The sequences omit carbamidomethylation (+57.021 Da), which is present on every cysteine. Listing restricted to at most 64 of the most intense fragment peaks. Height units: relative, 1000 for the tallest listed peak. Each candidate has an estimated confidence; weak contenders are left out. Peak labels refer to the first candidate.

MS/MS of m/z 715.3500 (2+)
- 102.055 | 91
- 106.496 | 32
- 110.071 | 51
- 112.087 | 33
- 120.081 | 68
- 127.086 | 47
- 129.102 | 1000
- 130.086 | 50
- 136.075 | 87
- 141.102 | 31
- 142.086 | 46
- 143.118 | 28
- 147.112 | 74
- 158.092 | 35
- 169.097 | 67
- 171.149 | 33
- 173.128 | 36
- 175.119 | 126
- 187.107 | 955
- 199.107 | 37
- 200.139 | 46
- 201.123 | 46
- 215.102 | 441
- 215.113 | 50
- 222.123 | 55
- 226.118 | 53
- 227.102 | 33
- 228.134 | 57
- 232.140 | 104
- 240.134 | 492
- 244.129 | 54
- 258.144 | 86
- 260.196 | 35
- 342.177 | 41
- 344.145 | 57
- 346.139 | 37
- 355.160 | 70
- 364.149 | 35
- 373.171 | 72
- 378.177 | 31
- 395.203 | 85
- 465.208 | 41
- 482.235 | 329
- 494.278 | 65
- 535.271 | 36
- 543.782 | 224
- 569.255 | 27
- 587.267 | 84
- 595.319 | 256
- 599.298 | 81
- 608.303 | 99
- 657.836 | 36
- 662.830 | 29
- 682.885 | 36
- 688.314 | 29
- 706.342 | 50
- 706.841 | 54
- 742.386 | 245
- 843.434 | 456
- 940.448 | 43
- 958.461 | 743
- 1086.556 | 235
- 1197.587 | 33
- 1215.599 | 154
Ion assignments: 175.119 y1+, 232.140 y2+, 395.203 y3+, 482.235 y4+, 595.319 y5+, 742.386 y6+, 843.434 y7+, 958.461 y8+, 1086.556 y9+, 543.782 y9++, 1215.599 y10+, 608.303 y10++, 657.836 y11++, 215.102 b2+, 344.145 b3+, 587.267 b5+, 688.314 b6+, 158.092 y1-NH3+, 215.113 y2-NH3+, 378.177 y3-NH3+, 465.208 y4-NH3+, 940.448 y8-H2O+, 535.271 y9-NH3++, 1197.587 y10-H2O+, 599.298 y10-H2O++, 569.255 b5-H2O+, 187.107 a2+, 706.342 parent-H2O++, 706.841 parent-NH3++, 173.128 int IS-CO, 201.123 int IS, 240.134 int EK-H2O, 244.129 int KD, 258.144 int EK, 346.139 int DTF-H2O, 355.160 int EKD-H2O, 364.149 int DTF, 373.171 int EKD, 102.055 imm(E), 112.087 imm(R-NH3), 120.081 imm(F), 136.075 imm(Y)
Peptide call: DVEKDTFISYGR, high
PTMs: none
Formula: C63H96N16O22
Precursor error: -2.1 ppm
Bonds covered: 11 of 11
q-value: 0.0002
Source protein: Alanine racemase (Cthe_2697, A3DIW7)
Residues: 261-272
Protein's organism: Acetivibrio thermocellus
Measured neutral mass: 1428.685 Da

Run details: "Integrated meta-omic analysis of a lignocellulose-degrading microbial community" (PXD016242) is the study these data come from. Recorded for this sample: organism: SEM1b microbial consortium (Ruminiclostridium thermocellum, Coprothermobacter proteolyticus, Methanothermobacter thermautotrophicus and others); material: cells from culture; medium: spruce cellulose medium; time: 18 h. The peptides result from digestion with trypsin. Instrument = Q Exactive; fragmentation = HCD.